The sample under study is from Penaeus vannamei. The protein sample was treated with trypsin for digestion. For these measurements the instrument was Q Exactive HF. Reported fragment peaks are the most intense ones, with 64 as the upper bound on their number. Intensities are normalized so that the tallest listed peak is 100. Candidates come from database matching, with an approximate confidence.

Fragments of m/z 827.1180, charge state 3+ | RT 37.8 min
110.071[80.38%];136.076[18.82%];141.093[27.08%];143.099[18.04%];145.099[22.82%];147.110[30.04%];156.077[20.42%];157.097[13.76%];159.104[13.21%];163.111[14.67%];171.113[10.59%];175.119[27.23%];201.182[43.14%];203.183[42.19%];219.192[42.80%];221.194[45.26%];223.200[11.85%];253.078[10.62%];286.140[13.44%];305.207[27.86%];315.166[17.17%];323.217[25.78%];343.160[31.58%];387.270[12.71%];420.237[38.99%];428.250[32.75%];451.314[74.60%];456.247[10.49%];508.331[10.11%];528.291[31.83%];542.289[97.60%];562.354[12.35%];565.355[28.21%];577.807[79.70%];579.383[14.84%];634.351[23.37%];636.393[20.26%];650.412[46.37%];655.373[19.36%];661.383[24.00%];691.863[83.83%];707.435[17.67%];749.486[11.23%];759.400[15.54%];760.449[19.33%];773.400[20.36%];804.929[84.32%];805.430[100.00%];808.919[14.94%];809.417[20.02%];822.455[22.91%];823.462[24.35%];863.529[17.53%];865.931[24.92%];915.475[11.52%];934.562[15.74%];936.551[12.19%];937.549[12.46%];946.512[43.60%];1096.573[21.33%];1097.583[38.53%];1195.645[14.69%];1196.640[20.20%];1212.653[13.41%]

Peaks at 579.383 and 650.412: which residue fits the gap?
The spacing of 71.029 matches alanine (A), whose residue mass is 71.037.

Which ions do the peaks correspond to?
| m/z | ion |
|---|---|
| 110.071 | imm(H) |
| 136.076 | imm(Y) |
| 157.097 | internal VG |
| 171.113 | internal VA |
| 286.140 | internal VGE |
| 420.237 | b1 |
| 451.314 | y1 |
| 542.289 | b7++ |
| 562.354 | y2-NH3 |
| 577.807 | b8++ |
| 579.383 | y2 |
| 634.351 | b9++ |
| 650.412 | y3 |
| 661.383 | b3 |
| 691.863 | b10++ |
| 749.486 | y4 |
| 760.449 | b4 |
| 773.400 | b11++ |
| 808.919 | b12++ |
| 809.417 | b12++ isotope |
| 863.529 | y5 |
| 865.931 | b13++ |
| 915.475 | b14++ |
| 934.562 | y6 |
| 946.512 | b6 |
| 1195.645 | y8-NH3 |
| 1196.640 | y8-NH3 isotope |
| 1212.653 | y8 |

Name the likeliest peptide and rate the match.
(+304.21)-DIQVGEHAIDYANVAQK(+304.21)
Est. probability: 0.99